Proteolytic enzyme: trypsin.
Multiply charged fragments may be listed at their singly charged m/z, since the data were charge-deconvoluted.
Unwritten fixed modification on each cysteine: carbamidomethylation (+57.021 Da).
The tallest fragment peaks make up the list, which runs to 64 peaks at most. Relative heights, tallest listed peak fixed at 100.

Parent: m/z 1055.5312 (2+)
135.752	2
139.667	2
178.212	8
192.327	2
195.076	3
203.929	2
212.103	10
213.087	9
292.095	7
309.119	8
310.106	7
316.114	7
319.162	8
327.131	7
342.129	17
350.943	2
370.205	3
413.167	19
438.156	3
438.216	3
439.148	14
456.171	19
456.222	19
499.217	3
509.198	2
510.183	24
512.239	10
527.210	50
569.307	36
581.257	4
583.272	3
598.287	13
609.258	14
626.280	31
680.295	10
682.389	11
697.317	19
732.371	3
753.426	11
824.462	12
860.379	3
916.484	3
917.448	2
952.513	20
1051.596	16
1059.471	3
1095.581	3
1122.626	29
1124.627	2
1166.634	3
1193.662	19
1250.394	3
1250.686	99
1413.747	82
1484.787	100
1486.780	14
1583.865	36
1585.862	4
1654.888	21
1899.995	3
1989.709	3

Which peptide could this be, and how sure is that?
1. NPDEAVAYGAAVQAAILHGDK 0.99

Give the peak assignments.
mz,ion
319.16,y3
456.22,y4
569.31,y5
682.39,y6
753.43,y7
824.46,y8
952.51,y9
1051.60,y10
1122.63,y11
1193.66,y12
1250.69,y13
1413.75,y14
1484.79,y15
1583.87,y16
1654.89,y17
212.10,b2
327.13,b3
456.17,b4
527.21,b5
626.28,b6
697.32,b7
860.38,b8
1059.47,b11
195.08,b2-NH3
309.12,b3-H2O
310.11,b3-NH3
439.15,b4-NH3
509.20,b5-H2O
510.18,b5-NH3
609.26,b6-NH3
680.30,b7-NH3
499.22,a5
598.29,a6
213.09,int. PD
316.11,int. DEA
342.13,int. PDE
413.17,int. PDEA
512.24,int. PDEAV
583.27,int. PDEAVA